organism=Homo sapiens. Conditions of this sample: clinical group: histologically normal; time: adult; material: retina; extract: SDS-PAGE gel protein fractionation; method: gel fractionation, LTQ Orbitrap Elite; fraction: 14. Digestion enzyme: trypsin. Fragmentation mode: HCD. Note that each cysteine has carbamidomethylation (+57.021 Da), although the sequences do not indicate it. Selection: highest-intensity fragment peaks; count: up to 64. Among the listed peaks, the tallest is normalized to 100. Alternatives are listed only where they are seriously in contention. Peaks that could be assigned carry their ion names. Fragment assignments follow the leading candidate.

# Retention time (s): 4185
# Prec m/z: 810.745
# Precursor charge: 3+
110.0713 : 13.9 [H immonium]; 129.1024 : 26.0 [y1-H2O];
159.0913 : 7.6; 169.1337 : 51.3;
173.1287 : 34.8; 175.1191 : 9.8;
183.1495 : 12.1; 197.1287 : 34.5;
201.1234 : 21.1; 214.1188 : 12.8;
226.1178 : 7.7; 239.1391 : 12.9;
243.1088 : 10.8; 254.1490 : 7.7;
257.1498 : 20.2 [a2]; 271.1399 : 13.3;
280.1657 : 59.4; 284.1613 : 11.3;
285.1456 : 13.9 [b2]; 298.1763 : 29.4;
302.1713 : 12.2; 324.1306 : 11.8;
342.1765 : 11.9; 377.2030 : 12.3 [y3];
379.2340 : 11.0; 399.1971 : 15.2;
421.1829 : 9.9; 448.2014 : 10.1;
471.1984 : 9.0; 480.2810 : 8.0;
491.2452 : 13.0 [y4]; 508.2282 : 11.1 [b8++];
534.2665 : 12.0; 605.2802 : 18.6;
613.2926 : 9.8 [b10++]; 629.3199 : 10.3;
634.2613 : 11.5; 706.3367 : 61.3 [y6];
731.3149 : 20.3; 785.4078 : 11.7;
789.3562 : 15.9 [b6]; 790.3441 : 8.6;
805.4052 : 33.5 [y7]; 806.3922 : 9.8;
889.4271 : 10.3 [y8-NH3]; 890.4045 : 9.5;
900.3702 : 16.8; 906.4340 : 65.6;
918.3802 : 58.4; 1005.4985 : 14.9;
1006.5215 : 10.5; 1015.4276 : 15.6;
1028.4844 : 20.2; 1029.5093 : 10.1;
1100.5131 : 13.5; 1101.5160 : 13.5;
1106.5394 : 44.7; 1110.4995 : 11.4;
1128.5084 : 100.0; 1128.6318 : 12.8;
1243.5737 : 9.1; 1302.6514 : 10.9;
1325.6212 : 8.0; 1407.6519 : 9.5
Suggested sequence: [+42.0106]-EIYFHGEPIPVTVTVTNNTEK (0.99)
Calculated mass: 2429.2115 Da; Source protein: S-arrestin (SAG, P10523); Species: Homo sapiens; Precursor neutral mass: 2429.213 Da; Order not shown by the fragments: E1-I2, Y3-G6, E7-P8, I9-P10, V11-T14, T16-N17, T19-K21